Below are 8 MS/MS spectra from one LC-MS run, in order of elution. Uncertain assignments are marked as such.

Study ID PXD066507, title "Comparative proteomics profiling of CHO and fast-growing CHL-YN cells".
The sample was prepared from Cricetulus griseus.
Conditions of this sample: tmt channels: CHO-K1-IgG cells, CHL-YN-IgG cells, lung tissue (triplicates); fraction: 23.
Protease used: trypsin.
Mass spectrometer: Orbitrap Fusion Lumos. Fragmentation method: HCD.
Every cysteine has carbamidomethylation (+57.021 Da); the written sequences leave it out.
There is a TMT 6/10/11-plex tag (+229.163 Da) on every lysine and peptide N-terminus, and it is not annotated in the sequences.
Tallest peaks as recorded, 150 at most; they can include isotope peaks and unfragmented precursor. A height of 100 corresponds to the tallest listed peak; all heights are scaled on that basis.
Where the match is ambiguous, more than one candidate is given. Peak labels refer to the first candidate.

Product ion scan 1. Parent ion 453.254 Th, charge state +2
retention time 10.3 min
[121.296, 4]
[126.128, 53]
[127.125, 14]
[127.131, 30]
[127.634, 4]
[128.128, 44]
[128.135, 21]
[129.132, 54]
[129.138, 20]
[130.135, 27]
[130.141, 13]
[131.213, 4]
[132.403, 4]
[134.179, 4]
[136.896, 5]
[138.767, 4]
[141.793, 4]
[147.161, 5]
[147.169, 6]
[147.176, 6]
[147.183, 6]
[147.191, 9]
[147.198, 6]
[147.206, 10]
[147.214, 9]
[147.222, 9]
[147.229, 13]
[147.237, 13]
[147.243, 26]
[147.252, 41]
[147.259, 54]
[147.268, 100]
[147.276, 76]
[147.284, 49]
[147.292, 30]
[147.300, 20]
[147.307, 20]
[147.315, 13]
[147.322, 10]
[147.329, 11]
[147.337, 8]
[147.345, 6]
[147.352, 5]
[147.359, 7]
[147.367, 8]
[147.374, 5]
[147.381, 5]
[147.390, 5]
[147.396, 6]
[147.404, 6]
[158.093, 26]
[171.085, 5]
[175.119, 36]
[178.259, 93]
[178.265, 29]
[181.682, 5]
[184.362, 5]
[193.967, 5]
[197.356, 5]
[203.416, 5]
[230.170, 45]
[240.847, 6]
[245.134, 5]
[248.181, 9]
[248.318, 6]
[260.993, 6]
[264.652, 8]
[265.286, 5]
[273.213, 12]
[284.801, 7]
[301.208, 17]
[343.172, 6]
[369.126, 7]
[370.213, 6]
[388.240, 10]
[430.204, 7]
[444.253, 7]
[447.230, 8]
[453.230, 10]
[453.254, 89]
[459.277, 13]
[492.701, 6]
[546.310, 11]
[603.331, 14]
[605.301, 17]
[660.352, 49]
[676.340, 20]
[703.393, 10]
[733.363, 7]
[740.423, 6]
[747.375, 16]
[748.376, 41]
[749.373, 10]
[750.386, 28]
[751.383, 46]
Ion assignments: 175.119 = y1 +R, 447.230 = y5, 605.301 = y7 +SA, 301.208 = b1 +A, 388.240 = b2 +S, 459.277 = b3 +A, 546.310 = b4 +S, 603.331 = b5 +G, 660.352 = b6 +G, 158.093 = y1-NH3, 343.172 = y4-NH3, 430.204 = y5-NH3, 273.213 = a1, 444.253 = p-H2O^2+, 453.254 = p^2+, 230.170 = cleaved tag, 126.128 = reporter ion, 127.125 = reporter ion, 127.131 = reporter ion, 128.128 = reporter ion, 128.135 = reporter ion, 129.132 = reporter ion, 129.138 = reporter ion, 130.135 = reporter ion, 130.141 = reporter ion
What it could be:
1. ASASGGAR (0.90)
Backbone bonds with an ion: 7 of 7

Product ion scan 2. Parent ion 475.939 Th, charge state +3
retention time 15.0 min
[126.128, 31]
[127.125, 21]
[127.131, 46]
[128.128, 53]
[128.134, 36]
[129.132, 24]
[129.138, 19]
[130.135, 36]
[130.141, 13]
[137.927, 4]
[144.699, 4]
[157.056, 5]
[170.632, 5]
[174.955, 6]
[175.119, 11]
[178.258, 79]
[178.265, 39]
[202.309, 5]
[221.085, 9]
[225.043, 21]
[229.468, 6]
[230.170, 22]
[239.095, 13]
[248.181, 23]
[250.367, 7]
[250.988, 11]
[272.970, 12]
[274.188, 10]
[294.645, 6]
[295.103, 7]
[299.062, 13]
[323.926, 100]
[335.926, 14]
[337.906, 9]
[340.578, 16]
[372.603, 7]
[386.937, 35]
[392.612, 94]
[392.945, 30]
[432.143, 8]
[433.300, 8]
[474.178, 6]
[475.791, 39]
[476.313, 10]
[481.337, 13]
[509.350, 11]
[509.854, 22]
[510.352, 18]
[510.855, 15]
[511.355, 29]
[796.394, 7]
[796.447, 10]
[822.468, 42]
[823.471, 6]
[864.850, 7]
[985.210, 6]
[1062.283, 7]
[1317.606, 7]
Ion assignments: no ion series assigned
What it could be: no reliable match

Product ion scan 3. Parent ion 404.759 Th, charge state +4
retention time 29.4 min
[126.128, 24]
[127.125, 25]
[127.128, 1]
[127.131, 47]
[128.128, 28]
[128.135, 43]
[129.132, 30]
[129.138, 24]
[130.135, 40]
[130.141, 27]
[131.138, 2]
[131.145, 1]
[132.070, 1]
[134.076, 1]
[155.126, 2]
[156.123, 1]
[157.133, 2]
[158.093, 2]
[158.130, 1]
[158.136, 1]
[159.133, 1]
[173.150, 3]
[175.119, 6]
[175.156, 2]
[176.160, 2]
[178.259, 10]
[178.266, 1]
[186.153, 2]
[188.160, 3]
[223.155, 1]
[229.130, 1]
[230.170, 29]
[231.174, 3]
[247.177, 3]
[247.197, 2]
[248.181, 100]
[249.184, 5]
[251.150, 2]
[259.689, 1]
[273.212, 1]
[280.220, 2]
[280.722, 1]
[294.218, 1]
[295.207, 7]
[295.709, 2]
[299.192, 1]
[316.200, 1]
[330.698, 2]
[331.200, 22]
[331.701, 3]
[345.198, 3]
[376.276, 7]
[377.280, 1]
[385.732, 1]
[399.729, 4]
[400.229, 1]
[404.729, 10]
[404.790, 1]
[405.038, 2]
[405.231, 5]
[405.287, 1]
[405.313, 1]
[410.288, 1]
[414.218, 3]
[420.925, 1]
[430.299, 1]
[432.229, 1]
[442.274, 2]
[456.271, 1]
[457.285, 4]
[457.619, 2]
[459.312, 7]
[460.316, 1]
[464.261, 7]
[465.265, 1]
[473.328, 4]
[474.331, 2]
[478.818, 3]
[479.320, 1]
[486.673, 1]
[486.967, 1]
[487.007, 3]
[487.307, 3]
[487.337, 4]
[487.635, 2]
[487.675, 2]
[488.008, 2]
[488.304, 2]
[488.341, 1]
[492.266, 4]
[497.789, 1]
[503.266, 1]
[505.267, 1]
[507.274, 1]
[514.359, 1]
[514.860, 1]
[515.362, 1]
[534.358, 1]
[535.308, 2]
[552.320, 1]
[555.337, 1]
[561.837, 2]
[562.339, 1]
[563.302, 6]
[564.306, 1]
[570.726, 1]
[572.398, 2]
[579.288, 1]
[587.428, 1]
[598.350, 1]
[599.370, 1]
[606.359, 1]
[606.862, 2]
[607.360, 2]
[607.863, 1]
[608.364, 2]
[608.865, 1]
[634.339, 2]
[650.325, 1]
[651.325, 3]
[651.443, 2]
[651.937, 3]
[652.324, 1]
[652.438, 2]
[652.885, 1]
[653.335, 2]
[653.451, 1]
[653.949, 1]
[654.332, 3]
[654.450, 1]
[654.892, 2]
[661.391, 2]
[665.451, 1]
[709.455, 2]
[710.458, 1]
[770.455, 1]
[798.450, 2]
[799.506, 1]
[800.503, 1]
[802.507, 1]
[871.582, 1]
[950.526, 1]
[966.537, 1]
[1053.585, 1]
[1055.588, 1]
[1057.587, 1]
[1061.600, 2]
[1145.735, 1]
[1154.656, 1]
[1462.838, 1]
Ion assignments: no ion series assigned
What it could be: unknown

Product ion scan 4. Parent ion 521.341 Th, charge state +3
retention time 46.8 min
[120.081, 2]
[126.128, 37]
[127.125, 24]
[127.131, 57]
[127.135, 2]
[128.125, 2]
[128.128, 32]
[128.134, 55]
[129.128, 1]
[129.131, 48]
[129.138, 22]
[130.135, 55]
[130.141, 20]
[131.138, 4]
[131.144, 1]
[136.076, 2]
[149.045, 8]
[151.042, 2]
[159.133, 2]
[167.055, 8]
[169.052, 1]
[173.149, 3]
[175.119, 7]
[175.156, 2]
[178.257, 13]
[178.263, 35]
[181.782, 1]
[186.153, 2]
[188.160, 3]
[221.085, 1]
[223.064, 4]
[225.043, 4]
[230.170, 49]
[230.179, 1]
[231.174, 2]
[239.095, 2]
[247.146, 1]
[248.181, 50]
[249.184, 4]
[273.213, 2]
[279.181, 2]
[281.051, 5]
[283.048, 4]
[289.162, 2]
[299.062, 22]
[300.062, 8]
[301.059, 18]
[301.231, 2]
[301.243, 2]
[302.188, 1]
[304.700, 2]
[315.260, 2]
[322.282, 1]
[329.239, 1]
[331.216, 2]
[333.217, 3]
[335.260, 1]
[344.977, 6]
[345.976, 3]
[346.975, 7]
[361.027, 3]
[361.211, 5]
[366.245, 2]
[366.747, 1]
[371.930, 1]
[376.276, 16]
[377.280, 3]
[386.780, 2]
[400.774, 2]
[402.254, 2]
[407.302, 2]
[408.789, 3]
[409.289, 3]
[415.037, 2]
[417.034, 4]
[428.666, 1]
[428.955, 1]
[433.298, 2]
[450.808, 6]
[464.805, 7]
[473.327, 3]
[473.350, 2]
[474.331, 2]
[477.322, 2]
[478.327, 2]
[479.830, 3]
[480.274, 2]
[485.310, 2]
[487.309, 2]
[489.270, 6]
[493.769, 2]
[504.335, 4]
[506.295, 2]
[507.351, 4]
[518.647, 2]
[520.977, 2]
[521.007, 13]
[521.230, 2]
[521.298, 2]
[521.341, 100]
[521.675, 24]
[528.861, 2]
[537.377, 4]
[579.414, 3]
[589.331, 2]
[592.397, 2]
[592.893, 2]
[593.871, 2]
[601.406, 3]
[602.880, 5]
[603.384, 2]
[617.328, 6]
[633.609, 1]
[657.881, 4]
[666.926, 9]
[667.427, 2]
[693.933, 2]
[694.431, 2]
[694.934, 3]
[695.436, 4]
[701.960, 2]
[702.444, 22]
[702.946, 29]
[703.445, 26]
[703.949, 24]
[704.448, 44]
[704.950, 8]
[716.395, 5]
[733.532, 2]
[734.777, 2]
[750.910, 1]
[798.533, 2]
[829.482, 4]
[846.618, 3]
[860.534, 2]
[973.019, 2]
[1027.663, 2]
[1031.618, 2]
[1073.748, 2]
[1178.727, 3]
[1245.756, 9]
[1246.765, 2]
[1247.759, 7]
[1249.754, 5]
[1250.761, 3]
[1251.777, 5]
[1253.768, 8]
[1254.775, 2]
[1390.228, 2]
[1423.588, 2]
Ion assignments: 376.276 = y1 +K, 733.532 = y2 +K, 846.618 = y3 +L, 473.350 = y4^2+ +V, 1073.748 = y5 +Q, 537.377 = y5^2+, 601.406 = y6^2+ +Q, 361.211 = b1 +M, 489.270 = b2 +Q, 617.328 = b3 +Q, 716.395 = b4 +V, 829.482 = b5 +L, 593.871 = b6^2+ +K, 528.861 = y5-NH3^2+, 592.893 = y6-NH3^2+, 333.217 = a1, 589.331 = a3, 521.341 = p^3+, 230.170 = cleaved tag, 126.128 = reporter ion, 127.125 = reporter ion, 127.131 = reporter ion, 127.135 = reporter ion, 128.125 = reporter ion, 128.128 = reporter ion, 128.134 = reporter ion, 129.128 = reporter ion, 129.131 = reporter ion, 129.138 = reporter ion, 130.135 = reporter ion, 130.141 = reporter ion, 131.138 = reporter ion, 131.144 = reporter ion, 231.174 = cleaved tag isotope, 377.280 = y1 isotope, 521.675 = p^3+ isotope
What it could be:
1. MQQVLKK (0.90)
Backbone bonds with an ion: 6 of 6

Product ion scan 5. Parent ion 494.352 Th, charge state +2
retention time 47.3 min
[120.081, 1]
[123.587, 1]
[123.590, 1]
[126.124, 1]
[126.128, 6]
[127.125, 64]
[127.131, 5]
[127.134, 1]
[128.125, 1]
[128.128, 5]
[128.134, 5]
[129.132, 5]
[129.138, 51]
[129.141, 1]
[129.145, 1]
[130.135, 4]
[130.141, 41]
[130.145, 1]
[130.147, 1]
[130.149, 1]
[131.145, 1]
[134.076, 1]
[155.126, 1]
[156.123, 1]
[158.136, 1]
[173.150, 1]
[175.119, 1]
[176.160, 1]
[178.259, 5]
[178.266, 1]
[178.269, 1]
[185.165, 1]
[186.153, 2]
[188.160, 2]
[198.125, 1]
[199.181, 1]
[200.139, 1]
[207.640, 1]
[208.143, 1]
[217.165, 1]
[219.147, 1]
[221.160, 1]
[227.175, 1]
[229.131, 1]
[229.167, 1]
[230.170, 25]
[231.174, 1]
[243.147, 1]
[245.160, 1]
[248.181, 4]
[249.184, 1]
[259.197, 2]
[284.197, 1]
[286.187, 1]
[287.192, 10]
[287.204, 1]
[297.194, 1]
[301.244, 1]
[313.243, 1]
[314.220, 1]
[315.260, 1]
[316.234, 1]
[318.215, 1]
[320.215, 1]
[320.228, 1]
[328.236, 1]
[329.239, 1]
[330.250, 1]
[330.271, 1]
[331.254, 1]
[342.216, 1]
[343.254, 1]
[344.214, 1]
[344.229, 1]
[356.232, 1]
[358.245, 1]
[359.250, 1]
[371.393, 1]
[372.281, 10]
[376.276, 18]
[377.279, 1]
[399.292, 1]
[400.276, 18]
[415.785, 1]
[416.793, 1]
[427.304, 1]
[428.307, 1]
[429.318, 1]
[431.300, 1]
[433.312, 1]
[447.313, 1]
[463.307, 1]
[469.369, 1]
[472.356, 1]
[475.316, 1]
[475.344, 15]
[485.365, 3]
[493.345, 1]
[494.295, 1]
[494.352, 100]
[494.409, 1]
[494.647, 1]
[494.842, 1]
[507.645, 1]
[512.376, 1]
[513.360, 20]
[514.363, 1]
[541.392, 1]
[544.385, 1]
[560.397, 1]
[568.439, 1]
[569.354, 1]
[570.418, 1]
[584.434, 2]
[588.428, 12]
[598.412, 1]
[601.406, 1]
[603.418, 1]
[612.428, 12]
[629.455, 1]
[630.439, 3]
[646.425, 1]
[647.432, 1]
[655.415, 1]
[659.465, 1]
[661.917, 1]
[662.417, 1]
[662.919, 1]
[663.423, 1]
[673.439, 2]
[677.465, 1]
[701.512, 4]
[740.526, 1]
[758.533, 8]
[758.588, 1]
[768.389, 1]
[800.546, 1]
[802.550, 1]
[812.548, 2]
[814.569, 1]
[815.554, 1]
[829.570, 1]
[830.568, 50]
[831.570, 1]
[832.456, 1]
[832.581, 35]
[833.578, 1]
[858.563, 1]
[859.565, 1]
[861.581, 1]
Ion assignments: no ion series assigned
What it could be: unidentified

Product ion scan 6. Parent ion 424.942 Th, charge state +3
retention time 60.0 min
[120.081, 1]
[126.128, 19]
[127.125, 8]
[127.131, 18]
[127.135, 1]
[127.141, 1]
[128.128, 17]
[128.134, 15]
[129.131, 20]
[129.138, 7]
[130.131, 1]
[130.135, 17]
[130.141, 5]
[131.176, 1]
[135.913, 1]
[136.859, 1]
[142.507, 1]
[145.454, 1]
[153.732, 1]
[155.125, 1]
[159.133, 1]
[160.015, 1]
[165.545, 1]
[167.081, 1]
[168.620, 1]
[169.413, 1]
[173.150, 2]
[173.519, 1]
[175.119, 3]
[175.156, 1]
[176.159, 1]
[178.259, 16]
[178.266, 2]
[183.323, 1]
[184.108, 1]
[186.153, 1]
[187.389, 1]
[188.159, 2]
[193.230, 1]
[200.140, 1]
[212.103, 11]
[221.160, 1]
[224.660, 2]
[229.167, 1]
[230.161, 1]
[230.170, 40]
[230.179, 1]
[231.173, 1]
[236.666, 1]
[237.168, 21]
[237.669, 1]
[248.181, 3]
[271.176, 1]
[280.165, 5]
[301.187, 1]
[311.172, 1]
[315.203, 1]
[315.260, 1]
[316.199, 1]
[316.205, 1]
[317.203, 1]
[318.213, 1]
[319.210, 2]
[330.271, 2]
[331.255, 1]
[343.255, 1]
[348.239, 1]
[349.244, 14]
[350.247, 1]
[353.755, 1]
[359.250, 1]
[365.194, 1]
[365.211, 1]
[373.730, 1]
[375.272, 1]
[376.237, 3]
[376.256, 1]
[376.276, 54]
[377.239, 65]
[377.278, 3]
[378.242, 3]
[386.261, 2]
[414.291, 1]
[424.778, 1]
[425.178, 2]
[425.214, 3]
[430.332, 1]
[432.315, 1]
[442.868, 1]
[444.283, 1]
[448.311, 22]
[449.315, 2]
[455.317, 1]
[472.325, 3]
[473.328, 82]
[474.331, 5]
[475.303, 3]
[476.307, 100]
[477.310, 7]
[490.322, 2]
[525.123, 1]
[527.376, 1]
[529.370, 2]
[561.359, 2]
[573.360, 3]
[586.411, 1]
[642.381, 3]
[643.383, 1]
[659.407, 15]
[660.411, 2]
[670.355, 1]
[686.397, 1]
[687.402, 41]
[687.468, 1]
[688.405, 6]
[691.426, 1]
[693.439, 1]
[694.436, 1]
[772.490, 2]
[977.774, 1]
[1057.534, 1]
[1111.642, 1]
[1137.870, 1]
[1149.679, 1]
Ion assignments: 376.276 = y1 +K, 473.328 = y2 +P, 237.168 = y2^2+, 586.411 = y3 +L, 377.239 = b1 +F, 476.307 = b2 +V, 573.360 = b3 +P, 687.402 = b4 +N, 359.250 = y1-NH3, 455.317 = y2-H2O, 349.244 = a1, 448.311 = a2, 659.407 = a4, 184.108 = int. PN-CO, 212.103 = int. PN, 311.172 = int. VPN, 120.081 = F immonium, 230.170 = cleaved tag, 126.128 = reporter ion, 127.125 = reporter ion, 127.131 = reporter ion, 127.135 = reporter ion, 128.128 = reporter ion, 128.134 = reporter ion, 129.131 = reporter ion, 129.138 = reporter ion, 130.131 = reporter ion, 130.135 = reporter ion, 130.141 = reporter ion, 231.173 = cleaved tag isotope, 237.669 = y2^2+ isotope, 350.247 = a1 isotope, 377.278 = y1 isotope, 378.242 = b1 isotope, 449.315 = a2 isotope, 474.331 = y2 isotope, 477.310 = b2 isotope, 660.411 = a4 isotope, 688.405 = b4 isotope
What it could be:
1. FVPNLPK (0.80)

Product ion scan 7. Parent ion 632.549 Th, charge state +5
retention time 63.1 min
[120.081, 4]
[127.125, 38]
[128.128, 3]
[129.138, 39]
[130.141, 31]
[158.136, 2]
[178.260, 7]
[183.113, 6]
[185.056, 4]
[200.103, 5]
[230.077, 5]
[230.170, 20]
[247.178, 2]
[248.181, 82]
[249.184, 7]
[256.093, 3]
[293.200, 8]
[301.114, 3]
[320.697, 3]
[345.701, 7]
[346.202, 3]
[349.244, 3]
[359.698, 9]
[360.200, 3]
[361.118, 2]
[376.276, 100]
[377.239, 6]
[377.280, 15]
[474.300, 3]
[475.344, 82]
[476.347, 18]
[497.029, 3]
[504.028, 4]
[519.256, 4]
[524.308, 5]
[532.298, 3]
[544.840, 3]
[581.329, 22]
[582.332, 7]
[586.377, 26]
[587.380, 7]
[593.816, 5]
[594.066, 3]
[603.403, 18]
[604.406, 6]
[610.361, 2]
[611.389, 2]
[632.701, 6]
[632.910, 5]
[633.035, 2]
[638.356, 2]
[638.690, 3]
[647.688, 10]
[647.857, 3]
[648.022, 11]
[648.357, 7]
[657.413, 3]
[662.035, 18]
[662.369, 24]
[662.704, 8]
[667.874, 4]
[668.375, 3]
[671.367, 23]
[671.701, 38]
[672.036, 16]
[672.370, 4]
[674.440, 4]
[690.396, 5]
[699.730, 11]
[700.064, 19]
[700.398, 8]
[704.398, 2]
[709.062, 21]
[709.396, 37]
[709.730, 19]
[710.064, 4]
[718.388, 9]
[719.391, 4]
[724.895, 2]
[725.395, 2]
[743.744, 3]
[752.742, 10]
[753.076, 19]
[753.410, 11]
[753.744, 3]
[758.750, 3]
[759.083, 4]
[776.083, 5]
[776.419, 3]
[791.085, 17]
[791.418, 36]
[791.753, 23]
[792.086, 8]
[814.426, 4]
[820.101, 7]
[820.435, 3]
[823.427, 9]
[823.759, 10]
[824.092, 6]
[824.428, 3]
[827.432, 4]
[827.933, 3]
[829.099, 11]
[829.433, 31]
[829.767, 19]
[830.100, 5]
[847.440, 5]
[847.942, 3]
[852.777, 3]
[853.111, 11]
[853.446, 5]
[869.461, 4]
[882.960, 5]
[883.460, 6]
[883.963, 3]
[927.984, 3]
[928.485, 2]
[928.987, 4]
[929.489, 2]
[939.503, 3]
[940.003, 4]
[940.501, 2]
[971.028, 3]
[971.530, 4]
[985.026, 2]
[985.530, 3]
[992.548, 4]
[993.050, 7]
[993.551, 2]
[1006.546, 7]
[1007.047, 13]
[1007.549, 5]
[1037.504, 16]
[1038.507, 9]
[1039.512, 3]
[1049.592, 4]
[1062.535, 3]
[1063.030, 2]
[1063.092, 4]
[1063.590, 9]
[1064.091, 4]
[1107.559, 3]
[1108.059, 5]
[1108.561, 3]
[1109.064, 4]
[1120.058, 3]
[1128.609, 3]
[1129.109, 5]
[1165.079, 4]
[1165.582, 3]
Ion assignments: no ion series assigned
What it could be: not identified

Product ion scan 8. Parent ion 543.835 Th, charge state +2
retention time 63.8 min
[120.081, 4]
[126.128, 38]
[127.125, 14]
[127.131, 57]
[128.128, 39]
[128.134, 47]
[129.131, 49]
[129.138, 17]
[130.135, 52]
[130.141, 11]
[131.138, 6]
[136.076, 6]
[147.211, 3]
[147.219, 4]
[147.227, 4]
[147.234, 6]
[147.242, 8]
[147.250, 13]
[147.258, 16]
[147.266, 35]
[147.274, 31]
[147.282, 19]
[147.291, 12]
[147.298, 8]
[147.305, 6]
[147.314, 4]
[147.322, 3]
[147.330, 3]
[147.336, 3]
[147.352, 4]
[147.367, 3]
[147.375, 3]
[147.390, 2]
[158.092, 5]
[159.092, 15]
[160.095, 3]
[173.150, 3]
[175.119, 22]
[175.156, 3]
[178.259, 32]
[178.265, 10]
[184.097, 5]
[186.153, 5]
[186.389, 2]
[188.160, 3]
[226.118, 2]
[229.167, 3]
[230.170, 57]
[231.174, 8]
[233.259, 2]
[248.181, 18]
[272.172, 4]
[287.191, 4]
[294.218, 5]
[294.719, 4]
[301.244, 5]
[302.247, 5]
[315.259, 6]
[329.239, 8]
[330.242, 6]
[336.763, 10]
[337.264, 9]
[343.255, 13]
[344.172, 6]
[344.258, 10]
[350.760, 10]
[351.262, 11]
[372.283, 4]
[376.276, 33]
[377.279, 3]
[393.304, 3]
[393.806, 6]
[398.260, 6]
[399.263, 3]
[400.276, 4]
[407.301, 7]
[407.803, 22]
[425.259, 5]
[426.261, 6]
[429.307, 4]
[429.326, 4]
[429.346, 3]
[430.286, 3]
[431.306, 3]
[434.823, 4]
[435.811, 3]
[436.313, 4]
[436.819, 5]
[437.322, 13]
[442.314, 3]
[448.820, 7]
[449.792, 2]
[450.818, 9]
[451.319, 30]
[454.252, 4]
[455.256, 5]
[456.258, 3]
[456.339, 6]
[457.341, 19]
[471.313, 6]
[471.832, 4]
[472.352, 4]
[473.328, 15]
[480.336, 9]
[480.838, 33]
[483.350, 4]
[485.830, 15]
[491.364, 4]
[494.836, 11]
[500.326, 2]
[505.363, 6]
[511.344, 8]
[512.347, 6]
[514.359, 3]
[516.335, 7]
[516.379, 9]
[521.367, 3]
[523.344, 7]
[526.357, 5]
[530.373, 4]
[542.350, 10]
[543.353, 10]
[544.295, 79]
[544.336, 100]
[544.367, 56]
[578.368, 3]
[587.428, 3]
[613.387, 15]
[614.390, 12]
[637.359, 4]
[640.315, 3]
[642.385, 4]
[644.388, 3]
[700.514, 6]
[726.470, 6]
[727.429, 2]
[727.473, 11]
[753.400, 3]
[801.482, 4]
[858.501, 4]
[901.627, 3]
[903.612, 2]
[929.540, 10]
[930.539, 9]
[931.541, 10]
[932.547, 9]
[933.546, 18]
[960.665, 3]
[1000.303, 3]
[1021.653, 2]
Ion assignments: 175.119 = y1 +R, 287.191 = b1 +G, 400.276 = b2 +L, 471.313 = b3 +A, 613.387 = b5 +AA, 726.470 = b6 +L, 158.092 = y1-NH3, 344.172 = y2-NH3, 372.283 = a2, 159.092 = W immonium, 230.170 = cleaved tag, 126.128 = reporter ion, 127.125 = reporter ion, 127.131 = reporter ion, 128.128 = reporter ion, 128.134 = reporter ion, 129.131 = reporter ion, 129.138 = reporter ion, 130.135 = reporter ion, 130.141 = reporter ion, 131.138 = reporter ion, 160.095 = W immonium isotope, 231.174 = cleaved tag isotope, 614.390 = b5 isotope
What it could be:
1. GLAAALWR (0.65)
Likely co-fragmented peptide: PAIMTMLADHAAR (3+, m/z 542.96): 398.260 = b2, 454.252 = y4, 511.344 = b3, 640.315 = y6, 642.385 = b4, 753.400 = y7